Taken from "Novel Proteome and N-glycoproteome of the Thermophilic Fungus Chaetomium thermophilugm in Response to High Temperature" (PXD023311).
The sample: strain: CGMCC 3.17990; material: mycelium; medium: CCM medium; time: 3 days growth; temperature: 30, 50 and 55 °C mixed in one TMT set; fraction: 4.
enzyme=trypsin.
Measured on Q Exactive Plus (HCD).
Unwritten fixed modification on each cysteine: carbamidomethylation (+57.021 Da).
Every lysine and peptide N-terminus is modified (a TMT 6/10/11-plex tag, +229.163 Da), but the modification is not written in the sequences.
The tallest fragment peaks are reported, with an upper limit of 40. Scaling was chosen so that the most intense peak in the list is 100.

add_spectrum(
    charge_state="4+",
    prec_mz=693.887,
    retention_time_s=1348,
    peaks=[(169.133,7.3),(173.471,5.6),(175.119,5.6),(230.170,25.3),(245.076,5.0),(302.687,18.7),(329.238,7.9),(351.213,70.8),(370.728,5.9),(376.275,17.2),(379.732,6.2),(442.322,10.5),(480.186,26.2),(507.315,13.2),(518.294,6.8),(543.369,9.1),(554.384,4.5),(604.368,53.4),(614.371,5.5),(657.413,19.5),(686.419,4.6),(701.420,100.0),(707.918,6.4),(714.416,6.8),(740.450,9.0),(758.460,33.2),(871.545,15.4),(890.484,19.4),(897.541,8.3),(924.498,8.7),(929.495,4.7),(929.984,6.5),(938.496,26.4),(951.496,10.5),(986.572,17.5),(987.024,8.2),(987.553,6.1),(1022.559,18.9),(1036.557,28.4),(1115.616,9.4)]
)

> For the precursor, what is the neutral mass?
(m/z − 1.00728) × 4 = 2771.519 Da.

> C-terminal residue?
Lysine, K.

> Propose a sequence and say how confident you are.
VITNTLDENECKPVPPMK (confidence 99%)

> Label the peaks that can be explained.
  376.275 y1
  507.315 y2
  604.368 y3
  302.687 y3(2+)
  701.420 y4
  351.213 y4(2+)
  897.541 y6
  707.918 y8(2+)
  951.496 y12(2+)
  329.238 b1
  442.322 b2
  543.369 b3
  657.413 b4
  758.460 b5
  871.545 b6
  986.572 b7
  1115.616 b8
  938.496 b12(2+)
  987.024 b13(2+)
  1036.557 b14(2+)
  740.450 b5-H2O
  929.495 b12-H2O(2+)
  929.984 b12-NH3(2+)
  245.076 int(DE)
  518.294 int(CK)
  554.384 int(KPV)
  714.416 int(CKPV)
  230.170 tag ion

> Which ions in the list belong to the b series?
b1, b2, b3, b4, b5, b6, b7, b8, b12, b13 and b14.

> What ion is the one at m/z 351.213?
Identity of m/z 351.213: y4(2+) - the last 4 residues (PPMK), charge 2+.

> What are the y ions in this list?
y1, y2, y3, y4, y6, y8 and y12.

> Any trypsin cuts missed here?
Missed sites: 0.